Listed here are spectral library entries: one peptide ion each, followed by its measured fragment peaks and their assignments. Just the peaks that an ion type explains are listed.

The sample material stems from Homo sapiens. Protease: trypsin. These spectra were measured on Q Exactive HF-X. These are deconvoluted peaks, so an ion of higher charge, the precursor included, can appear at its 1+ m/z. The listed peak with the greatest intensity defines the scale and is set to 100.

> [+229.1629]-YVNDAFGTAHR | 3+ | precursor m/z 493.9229
110.0715 32 imm(H)
112.0870 5 imm(R-NH3)
120.0810 83 imm(F)
136.0760 15 imm(Y)
158.0928 10 y1-NH3+
175.1194 46 y1+
209.1038 6 internal AH
230.1709 100 tag ion
295.1520 10 y2-NH3+
312.1785 8 y2+
383.2158 11 y3+
393.2344 45 b1+
484.2634 8 y4+
492.3030 28 b2+
523.2753 6 y5-H2O+
541.2854 52 y5+
606.3463 26 b3+
688.3544 25 y6+
704.3472 6 b4-NH3+
721.3738 94 b4+
792.4109 14 b5+
Match probability: 99%